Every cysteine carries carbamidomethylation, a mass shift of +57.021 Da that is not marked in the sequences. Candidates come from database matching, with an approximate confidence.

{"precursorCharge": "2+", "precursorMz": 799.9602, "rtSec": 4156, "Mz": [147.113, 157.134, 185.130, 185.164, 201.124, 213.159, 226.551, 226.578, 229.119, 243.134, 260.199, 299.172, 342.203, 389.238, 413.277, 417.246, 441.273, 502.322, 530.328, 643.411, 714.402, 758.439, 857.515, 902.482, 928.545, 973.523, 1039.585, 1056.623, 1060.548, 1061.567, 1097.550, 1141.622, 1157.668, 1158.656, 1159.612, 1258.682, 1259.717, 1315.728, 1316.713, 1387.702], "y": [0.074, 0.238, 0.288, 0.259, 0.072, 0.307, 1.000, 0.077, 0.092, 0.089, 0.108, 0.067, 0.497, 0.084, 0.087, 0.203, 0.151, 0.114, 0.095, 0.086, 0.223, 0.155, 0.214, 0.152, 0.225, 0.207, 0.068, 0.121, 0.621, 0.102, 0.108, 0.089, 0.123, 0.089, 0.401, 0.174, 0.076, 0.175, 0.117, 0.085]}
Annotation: 147.113 -> y1 | 157.134 -> a2 | 185.130 -> b2 | 299.172 -> int QAV | 417.246 -> y5 | 530.328 -> y6 | 643.411 -> y7 | 758.439 -> y8 | 857.515 -> y9 | 928.545 -> y10 | 1039.585 -> y11-NH3 | 1056.623 -> y11 | 1157.668 -> y12 | 1258.682 -> y13 | 1315.728 -> y14
Peptide candidates:
1. ALVGTTQAVDIIGGGVK | 99%
Chemical formula: C70H123N19O23; Monoisotopic mass: 1597.9039 Da; Error: +1.2 ppm; Backbone bonds with an ion: 12 of 16; Protein match: Peptidase M20 dimerisation domain-containing protein (FOMPIDRAFT_1063152, S8DM60); Residues: 393-409
Probable co-eluting peptide: VLEVVSATSPDIELK/2 at m/z 800.45, with 213.159 -> b2 | 260.199 -> y2 | 342.203 -> b3 | 389.238 -> y3 | 441.273 -> b4 | 502.322 -> y4 | 714.402 -> y6 | 902.482 -> y8 | 973.523 -> y9 | 1060.548 -> y10

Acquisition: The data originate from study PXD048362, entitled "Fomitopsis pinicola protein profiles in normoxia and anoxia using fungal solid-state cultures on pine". Organism of origin: Fomitopsis pinicola. Protein cleavage by trypsin. Measurements were performed with Orbitrap Exploris 480 as the instrument.